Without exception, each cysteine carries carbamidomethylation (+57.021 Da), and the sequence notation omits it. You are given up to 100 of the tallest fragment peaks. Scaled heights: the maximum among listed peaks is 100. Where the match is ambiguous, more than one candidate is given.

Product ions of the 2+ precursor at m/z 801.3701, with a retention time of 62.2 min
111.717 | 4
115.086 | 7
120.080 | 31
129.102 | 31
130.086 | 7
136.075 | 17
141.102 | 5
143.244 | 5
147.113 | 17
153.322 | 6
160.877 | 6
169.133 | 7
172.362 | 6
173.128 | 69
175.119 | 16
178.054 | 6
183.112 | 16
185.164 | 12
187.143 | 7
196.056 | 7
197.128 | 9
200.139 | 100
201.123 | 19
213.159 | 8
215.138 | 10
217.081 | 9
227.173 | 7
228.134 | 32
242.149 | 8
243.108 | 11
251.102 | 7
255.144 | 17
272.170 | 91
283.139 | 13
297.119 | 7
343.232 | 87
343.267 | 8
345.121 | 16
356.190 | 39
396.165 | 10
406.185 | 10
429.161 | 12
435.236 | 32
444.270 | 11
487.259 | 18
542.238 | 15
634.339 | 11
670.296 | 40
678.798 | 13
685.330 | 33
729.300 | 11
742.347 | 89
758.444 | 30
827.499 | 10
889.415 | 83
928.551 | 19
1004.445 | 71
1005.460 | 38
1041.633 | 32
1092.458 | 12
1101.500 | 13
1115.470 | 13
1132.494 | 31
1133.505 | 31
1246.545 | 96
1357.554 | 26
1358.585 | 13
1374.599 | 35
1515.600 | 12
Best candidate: NLQNQDFGSYYPR, 0.99
PTMs: none
Calculated monoisotopic mass: 1600.7270 Da
Precursor mass error: -0.9 ppm
Intensity explained: 54%
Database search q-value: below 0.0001
Protein: Suppressor of lethality of KEX2 GAS1 double null mutant protein 1 (SKG1, P36169)
Location: 223-235
Organism: Saccharomyces cerevisiae
Stretches of unproven order: N1-L2, Q5-D6
What each peak is:
ion	m/z
imm(F)	120.080
imm(Y)	136.075
y1	175.119
a2	200.139
b2	228.134
LQ internal	242.149
QN internal	243.108
SY internal	251.102
y2-17	255.144
y2	272.170
b3	356.190
y3	435.236
y11-18^2+	678.798
y5	685.330
y6	742.347
y7	889.415
b9	1004.445
y9-17	1115.470
y9	1132.494
y9 M+1	1133.505
y10	1246.545
y11	1374.599

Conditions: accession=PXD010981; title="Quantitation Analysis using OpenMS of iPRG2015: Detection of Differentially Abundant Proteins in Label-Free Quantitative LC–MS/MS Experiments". This one is from Saccharomyces cerevisiae. Benchmark study testing how statistical analysis affects the detection of differentially abundant proteins in label-free LC-MS/MS. Four samples with a constant yeast tryptic digest background were spiked with six proteins at different known amounts, and each sample was analysed in three acquisitions. This project holds the OpenMS analysis exported to mzTab. Sample details: strain: S288c (ATCC 204508); material: tryptic digest of whole cells with spiked-in protein digests; spike-in mixture: sample 1. Proteolytic enzyme: trypsin. The peptide ions were fragmented by HCD; the mass spectrometer was Q Exactive.